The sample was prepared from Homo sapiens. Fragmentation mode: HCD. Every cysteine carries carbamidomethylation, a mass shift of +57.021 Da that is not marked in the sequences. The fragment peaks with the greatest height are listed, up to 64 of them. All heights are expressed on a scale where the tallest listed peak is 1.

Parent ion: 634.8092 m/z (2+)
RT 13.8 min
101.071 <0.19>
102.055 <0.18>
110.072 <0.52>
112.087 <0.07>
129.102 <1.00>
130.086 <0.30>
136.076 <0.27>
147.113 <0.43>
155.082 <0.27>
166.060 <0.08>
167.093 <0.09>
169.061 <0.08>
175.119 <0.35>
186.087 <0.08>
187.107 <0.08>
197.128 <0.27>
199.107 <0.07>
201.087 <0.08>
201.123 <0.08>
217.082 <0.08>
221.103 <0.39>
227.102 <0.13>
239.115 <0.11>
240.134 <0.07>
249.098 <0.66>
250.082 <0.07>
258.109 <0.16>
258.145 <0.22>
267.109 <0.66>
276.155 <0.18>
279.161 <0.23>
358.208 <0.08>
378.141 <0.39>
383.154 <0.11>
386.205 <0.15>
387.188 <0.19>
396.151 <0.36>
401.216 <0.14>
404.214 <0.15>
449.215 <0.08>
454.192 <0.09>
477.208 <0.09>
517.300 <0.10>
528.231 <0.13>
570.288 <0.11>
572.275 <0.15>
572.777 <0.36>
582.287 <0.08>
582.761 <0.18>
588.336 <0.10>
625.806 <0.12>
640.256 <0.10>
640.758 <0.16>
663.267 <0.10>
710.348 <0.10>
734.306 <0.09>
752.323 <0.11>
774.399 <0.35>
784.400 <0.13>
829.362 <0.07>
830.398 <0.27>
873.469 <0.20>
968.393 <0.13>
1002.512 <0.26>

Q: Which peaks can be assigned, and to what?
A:
| m/z | ion |
|---|---|
| 101.07 | imm(Q) |
| 102.06 | a_1 |
| 110.07 | imm(H) |
| 129.10 | y_1-H2O |
| 130.09 | y_1-NH3 |
| 147.11 | y_1 |
| 201.09 | int(EA) |
| 239.12 | a_2 |
| 249.10 | b_2-H2O |
| 258.11 | int(QE) |
| 258.15 | y_2-H2O |
| 267.11 | b_2 |
| 276.16 | y_2 |
| 378.14 | b_3-H2O |
| 386.21 | y_3-H2O |
| 387.19 | y_3-NH3 |
| 396.15 | b_3 |
| 404.21 | y_3 |
| 477.21 | b_4-H2O |
| 517.30 | y_4 |
| 570.29 | y_10^2 |
| 588.34 | y_5 |
| 625.81 | parent-H2O^2 |
| 663.27 | b_6-H2O |
| 734.31 | b_7-H2O |
| 752.32 | b_7 |
| 774.40 | y_7 |
| 873.47 | y_8 |
| 1002.51 | y_9 |

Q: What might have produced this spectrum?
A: EHEVGEAIQEK (confidence 99%)

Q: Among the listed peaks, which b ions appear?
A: b2, b3 and b7.

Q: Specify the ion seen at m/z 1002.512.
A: You are looking at y_9 at m/z 1002.512, which corresponds to the last 9 residues (EVGEAIQEK), charge 1+.